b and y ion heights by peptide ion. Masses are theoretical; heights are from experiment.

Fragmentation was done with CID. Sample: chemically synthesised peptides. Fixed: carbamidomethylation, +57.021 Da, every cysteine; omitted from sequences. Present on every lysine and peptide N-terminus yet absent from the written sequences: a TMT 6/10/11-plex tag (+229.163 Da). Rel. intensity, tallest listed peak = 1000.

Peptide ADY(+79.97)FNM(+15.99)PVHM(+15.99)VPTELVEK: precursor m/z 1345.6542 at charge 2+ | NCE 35
376.276 100 y(1)
416.234 80 b(2)
505.318 150 y(2)
604.387 50 y(3)
659.264 40 b(3)
700.799 30 b(9)²⁺
717.471 170 y(4)
774.317 10 b(10)²⁺
806.332 40 b(4)
812.453 40 y(12)²⁺
823.851 30 b(11)²⁺
846.513 50 y(5)
872.377 70 b(12)²⁺
885.970 40 y(13)²⁺
920.375 170 b(5)
922.901 90 b(13)²⁺
942.992 40 y(14)²⁺
947.561 100 y(6)
987.422 170 b(14)²⁺
1016.526 80 y(15)²⁺
1043.964 90 b(15)²⁺
1044.614 1000 y(7)
1067.411 280 b(6)
1093.499 90 b(16)²⁺
1138.041 300 y(16)²⁺
1143.682 280 y(8)
1158.020 80 b(17)²⁺
1164.463 60 b(7)
1195.554 130 y(17)²⁺
1263.532 250 b(8)
1290.718 220 y(9)
1400.591 150 b(9)
1427.777 270 y(10)
1526.845 10 y(11)
1547.626 60 b(10)
1623.898 310 y(12)
1646.695 310 b(11)
1770.933 50 y(13)
1844.795 10 b(13)
1884.976 90 y(14)
1973.838 40 b(14)

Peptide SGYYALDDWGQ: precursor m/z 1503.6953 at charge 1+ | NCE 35
537.287 70 b(3)
700.350 140 b(4)
771.387 170 b(5)
884.472 140 b(6)
999.498 570 b(7)
1114.525 1000 b(8)
1300.605 280 b(9)
1357.626 220 b(10)

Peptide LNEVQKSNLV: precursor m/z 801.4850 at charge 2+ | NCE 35
343.254 80 b(1)
457.297 60 b(2)
586.340 300 b(3)
629.382 160 b(7)²⁺
685.408 190 b(4)
686.403 1000 b(8)²⁺
742.945 920 b(9)²⁺
789.503 80 y(5)
813.467 70 b(5)
917.562 140 y(6)
1016.630 180 y(7)
1145.673 50 y(8)
1170.725 20 b(6)
1257.757 10 b(7)
1259.716 140 y(9)

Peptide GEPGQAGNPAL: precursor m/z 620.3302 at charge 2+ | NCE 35
300.192 490 y(3)
414.235 50 y(4)
416.234 300 b(2)
471.256 230 y(5)
542.293 190 y(6)
570.308 40 b(4)
670.352 10 y(7)
698.367 220 b(5)
769.404 120 b(6)
824.426 250 y(9)
826.426 70 b(7)
940.469 1000 b(8)

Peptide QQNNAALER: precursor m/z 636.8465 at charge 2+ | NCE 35
244.645 20 y(4)²⁺
304.162 70 y(2)
358.229 420 b(1)
417.246 60 y(3)
458.236 40 y(8)²⁺
486.287 200 b(2)
488.283 120 y(4)
559.320 460 y(5)
600.330 270 b(3)
673.363 130 y(6)
714.373 250 b(4)
785.410 330 b(5)
787.406 250 y(7)
856.447 860 b(6)
915.464 550 y(8)
969.531 500 b(7)
1098.574 1000 b(8)

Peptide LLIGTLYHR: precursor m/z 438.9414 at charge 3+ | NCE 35
156.593 20 y(2)²⁺
175.119 130 y(1)
238.124 70 y(3)²⁺
294.666 140 y(4)²⁺
312.178 280 y(2)
343.254 20 b(1)
345.190 200 y(5)²⁺
373.701 280 y(6)²⁺
430.243 230 y(7)²⁺
456.338 310 b(2)
475.241 1000 y(3)
569.422 310 b(3)
570.853 180 b(8)²⁺
588.325 220 y(4)
626.444 210 b(4)
689.373 50 y(5)
727.492 230 b(5)
746.394 90 y(6)
840.576 90 b(6)
1003.639 10 b(7)